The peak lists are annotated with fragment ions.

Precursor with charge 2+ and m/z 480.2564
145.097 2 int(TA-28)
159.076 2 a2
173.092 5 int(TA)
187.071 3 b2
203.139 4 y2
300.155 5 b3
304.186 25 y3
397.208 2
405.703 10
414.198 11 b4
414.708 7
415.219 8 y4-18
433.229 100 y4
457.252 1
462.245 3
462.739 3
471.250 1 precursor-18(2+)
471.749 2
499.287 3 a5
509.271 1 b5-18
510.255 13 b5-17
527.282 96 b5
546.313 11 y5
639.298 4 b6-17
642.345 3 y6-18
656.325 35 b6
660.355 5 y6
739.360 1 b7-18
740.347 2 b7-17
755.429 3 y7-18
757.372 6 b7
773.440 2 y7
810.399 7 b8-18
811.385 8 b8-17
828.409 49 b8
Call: DALNIETAI, probability 0.99
Monoisotopic mass: 958.4971 Da
Mass error: +1.2 ppm
Matched intensity: 93%
Measured neutral mass: 958.498 Da
Order not fixed by the main ion series: D1-A2

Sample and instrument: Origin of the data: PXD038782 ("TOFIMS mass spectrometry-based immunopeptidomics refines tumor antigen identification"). Sample species: Homo sapiens. Sample conditions: extract: HLA ligand immunoaffinity purification; method: Orbitrap Fusion Lumos DDA. Prep note: protease digestion skipped. Fragmented using CID.